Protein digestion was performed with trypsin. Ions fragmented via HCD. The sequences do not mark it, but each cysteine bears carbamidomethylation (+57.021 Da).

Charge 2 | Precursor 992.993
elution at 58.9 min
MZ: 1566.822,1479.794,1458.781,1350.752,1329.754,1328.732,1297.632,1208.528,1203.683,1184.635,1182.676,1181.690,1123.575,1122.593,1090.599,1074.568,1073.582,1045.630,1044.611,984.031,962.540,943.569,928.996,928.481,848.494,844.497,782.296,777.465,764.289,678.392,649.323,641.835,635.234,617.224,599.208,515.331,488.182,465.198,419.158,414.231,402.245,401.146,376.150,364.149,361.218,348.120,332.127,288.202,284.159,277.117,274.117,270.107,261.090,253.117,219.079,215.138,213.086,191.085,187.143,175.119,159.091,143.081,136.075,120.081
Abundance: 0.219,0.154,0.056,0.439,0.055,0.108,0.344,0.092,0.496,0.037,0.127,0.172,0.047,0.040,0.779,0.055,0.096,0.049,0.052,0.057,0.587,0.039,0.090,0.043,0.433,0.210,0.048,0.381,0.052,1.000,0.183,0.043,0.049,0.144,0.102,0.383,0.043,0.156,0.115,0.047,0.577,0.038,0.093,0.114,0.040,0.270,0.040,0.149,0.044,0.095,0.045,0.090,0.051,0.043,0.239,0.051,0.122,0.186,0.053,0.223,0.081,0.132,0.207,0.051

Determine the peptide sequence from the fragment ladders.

The precursor, m/z 992.993 with charge state 2+, has neutral mass 1983.971 Da.

Reading the y ions from the C-terminus, with water plus a proton (19.018) as the start:
y1 175.119: +156.101 = R
y2 288.202: +113.083 = L/I
y3 402.245: +114.043 = N
y4 515.331: +113.086 = L/I
y5 678.392: +163.061 = Y
y6 777.465: +99.073 = V
y7 848.494: +71.029 = A
y8 962.540: +114.046 = N
y9 1090.599: +128.059 = Q
y10 1203.683: +113.084 = L/I
y11 1350.752: +147.069 = F
y12 1479.794: +129.042 = E
y13 1566.822: +87.028 = S
The last y ion falls 418.16 short of MH+, which corresponds to a gap, left open

b series from the N-terminal end, starting value H+ (1.007):
b2 219.079: +218.072 = a gap consistent with A + M(+15.99), or M + S
b3 348.120: +129.041 = E
b4 419.158: +71.038 = A
b6 635.234: +216.076 = a gap consistent with D + T, or E + S
b7 782.296: +147.062 = F
b(n) 1208.528: +426.232 = a gap, left open

Reading, N- to C-terminus: [218.072]EASEFLQNAVYLNLR (unresolved stretches are given as masses). Mass does not tell L from I, so L stands for either.

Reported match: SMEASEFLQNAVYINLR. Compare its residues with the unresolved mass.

218.072 Da is SM, whose residues add up to 218.073.
Whole peptide: calculated 1983.972 Da, measured 1983.971.

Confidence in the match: 0.99
Fragment matches:
120.081 imm F
136.075 imm Y
175.119 y(1)+
191.085 a(2)+
219.079 b(2)+
261.090 int. ME
277.117 int. EF
288.202 y(2)+
332.127 int. MEA
348.120 b(3)+
364.149 int. SEF
401.146 b(4)-H2O+
402.245 y(3)+
419.158 b(4)+
488.182 b(5)-H2O+
515.331 y(4)+
617.224 b(6)-H2O+
635.234 b(6)+
678.392 y(5)+
764.289 b(7)-H2O+
777.465 y(6)+
782.296 b(7)+
848.494 y(7)+
962.540 y(8)+
1073.582 y(9)-NH3+
1090.599 y(9)+
1203.683 y(10)+
1208.528 b(11)+
1350.752 y(11)+
1479.794 y(12)+
1566.822 y(13)+